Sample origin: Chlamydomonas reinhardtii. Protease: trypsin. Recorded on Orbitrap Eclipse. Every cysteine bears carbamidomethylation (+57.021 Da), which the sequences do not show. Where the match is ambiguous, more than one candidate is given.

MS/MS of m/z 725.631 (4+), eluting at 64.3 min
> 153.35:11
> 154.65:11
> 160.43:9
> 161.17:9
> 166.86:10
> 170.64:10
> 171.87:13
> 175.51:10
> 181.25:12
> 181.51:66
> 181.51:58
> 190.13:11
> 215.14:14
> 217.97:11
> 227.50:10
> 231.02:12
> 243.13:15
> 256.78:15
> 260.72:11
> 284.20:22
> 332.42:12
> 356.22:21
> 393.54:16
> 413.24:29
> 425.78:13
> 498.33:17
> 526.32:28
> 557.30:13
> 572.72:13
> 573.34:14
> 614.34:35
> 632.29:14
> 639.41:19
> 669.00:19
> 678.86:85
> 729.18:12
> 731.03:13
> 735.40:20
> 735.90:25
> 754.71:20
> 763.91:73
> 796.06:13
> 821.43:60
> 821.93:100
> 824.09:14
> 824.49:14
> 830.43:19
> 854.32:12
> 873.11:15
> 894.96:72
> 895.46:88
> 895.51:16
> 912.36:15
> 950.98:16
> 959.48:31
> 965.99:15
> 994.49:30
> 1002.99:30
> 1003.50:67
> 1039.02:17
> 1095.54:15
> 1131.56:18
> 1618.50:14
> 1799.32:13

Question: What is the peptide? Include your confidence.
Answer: GLLEILANASEFDGLEVRPGEETALQK 0.99

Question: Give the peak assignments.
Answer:
821.93  y15 2+ 13C
895.46  y16 2+ 13C
678.86  y12 2+
763.91  y14 2+
894.96  y16 2+
1003.50  y18 2+ 13C
821.43  y15 2+
614.34  y11 2+
959.48  y17 2+
1002.99  y18 2+
413.24  b4
526.32  b5
735.90  y13 2+ 13C
284.20  b3
356.22  int(LLE)
735.40  y13 2+
669.00  y18 3+
639.41  b6
498.33  a5
1095.54  y20 2+
824.49  b8